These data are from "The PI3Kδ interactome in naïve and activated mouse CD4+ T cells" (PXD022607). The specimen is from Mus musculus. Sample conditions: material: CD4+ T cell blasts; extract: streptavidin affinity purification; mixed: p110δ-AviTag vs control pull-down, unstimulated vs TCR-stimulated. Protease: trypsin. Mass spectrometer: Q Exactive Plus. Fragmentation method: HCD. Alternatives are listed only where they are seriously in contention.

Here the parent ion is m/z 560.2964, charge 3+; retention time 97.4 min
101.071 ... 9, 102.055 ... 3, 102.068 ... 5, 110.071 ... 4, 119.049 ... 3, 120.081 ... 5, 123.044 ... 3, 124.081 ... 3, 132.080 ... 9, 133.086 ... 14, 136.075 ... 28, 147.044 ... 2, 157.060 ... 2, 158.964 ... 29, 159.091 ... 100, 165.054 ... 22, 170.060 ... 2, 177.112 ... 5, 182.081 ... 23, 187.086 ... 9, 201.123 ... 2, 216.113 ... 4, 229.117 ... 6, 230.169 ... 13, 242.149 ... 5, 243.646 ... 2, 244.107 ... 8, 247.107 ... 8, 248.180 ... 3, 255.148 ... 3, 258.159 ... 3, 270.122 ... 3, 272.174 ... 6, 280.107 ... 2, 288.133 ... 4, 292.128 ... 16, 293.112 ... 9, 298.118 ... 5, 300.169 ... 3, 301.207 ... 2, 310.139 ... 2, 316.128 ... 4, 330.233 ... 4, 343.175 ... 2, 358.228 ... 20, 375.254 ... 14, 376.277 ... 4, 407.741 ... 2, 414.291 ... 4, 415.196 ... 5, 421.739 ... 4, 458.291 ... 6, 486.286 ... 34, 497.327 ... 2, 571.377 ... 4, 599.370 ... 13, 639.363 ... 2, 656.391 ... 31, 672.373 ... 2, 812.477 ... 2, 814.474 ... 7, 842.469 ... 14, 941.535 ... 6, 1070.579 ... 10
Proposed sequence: [TMT6plex]-QQLGWVEWLQY 0.99
Calculated mass: 1677.8718 Da
Mass error: -2.6 ppm
Share of listed intensity explained: 70%
Bond coverage: 9 of 10
Order not shown by the fragments: W8-L9
Fragment matches: 101.071 -> immonium Q | 102.055 -> immonium E | 136.075 -> immonium Y | 159.091 -> immonium W | 182.081 -> y1 | 201.123 -> int(VE-CO) | 216.113 -> int(GW-CO) | 229.117 -> int(VE) | 230.169 -> cleaved tag | 242.149 -> int(QL) | 244.107 -> int(GW) | 272.174 -> int(WL-CO) | 288.133 -> int(EW-CO) | 292.128 -> y2-H2O | 293.112 -> y2-NH3 | 298.118 -> int(EW-H2O) | 300.169 -> int(WL) | 310.139 -> y2 | 316.128 -> int(EW) | 330.233 -> a1 | 343.175 -> int(GWV) | 358.228 -> b1 | 415.196 -> int(WVE) | 458.291 -> a2 | 486.286 -> b2 | 571.377 -> a3 | 599.370 -> b3 | 639.363 -> b4-NH3 | 656.391 -> b4 | 814.474 -> a5 | 842.469 -> b5 | 941.535 -> b6 | 1070.579 -> b7